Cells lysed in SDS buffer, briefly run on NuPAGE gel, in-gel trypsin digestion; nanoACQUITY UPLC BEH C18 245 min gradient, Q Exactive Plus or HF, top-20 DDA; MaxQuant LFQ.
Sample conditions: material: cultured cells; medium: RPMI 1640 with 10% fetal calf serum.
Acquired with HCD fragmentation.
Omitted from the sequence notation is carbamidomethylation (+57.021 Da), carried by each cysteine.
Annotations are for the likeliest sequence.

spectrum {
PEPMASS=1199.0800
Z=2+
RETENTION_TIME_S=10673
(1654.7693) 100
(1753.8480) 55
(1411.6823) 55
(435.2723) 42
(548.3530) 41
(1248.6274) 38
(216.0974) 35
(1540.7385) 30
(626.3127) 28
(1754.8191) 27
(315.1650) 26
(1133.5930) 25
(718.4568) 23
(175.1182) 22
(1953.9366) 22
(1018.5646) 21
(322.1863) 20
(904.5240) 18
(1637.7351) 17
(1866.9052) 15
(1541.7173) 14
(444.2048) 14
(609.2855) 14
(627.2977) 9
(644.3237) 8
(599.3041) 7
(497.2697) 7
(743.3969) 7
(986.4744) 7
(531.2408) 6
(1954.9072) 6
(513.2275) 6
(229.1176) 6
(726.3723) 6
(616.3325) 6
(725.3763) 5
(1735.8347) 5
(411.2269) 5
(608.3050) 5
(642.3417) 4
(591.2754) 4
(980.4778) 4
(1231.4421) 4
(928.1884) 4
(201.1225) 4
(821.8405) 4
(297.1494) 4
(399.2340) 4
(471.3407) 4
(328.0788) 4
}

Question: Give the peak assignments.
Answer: y14 = 1654.7693, y15 = 1753.8480, y12 = 1411.6823, y3 = 435.2723, y4 = 548.3530, y11 = 1248.6274, b2 = 216.0974, y13 = 1540.7385, b6-18 = 626.3127, b3 = 315.1650, y10 = 1133.5930, y6 = 718.4568, y1 = 175.1182, y17 = 1953.9366, y9 = 1018.5646, y2 = 322.1863, y8 = 904.5240, y14-17 = 1637.7351, y16 = 1866.9052, b4 = 444.2048, b6-17 = 627.2977, b6 = 644.3237, b7 = 743.3969, b9 = 986.4744, b5 = 531.2408, b5-18 = 513.2275, internal VE = 229.1176, b7-17 = 726.3723, a6 = 616.3325, b7-18 = 725.3763, y15-18 = 1735.8347, internal SL = 201.1225

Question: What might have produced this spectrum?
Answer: TNVESLVNEYDDNGEGIILFR [confident, 99%]

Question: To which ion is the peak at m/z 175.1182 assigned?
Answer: The peak at m/z 175.1182 is y1: the last residue (R), charge 1+.

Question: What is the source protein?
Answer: Protein disulfide-isomerase A3 (PDIA3, P30101), residues 187 to 207.